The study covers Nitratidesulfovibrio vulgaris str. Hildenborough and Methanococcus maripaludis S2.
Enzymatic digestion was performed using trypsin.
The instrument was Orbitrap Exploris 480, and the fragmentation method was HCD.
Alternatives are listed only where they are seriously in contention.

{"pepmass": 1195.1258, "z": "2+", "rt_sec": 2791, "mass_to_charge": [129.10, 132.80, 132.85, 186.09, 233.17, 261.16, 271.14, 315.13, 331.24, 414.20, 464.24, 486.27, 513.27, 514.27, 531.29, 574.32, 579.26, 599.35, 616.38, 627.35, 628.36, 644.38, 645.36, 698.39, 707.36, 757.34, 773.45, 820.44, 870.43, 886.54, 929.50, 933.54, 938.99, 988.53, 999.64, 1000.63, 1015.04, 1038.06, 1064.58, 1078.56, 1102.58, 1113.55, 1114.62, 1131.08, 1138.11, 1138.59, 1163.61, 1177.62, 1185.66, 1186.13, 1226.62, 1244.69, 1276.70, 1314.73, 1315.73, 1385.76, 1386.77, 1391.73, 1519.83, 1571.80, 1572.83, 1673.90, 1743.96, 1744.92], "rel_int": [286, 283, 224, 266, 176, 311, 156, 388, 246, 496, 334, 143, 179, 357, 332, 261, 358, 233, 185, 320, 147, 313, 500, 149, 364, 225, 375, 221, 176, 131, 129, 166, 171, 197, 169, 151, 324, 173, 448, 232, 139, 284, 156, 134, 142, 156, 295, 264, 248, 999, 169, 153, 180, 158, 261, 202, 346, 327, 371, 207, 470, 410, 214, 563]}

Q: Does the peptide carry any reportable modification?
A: None.

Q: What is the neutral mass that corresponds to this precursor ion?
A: First m/z − 1.00728, then × 2: 2388.237 Da.

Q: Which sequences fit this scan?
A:
#1 NAEVVDEIKDITELLKDTESK | 99%

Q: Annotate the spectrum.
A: 129.10 y1-H2O, 186.09 b2, 315.13 b3, 414.20 b4, 464.24 y4, 513.27 b5, 579.26 y5, 707.36 y6, 757.34 b7, 820.44 y7, 870.43 b8, 933.54 y8, 938.99 y16^2+, 988.53 y17^2+, 1038.06 y18^2+, 1078.56 b19^2+, 1102.58 y19^2+, 1113.55 b10, 1138.11 y20^2+, 1163.61 y10, 1186.13 precursor-H2O^2+, 1226.62 b11, 1276.70 y11, 1391.73 y12, 1519.83 y13, 1743.96 y15-H2O, 1744.92 y15-NH3

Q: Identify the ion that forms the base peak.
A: m/z 1186.13 is assigned as precursor-H2O^2+, that is, the whole peptide after loss of water.

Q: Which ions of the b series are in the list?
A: b2, b3, b4, b5, b7, b8, b10, b11 and b19.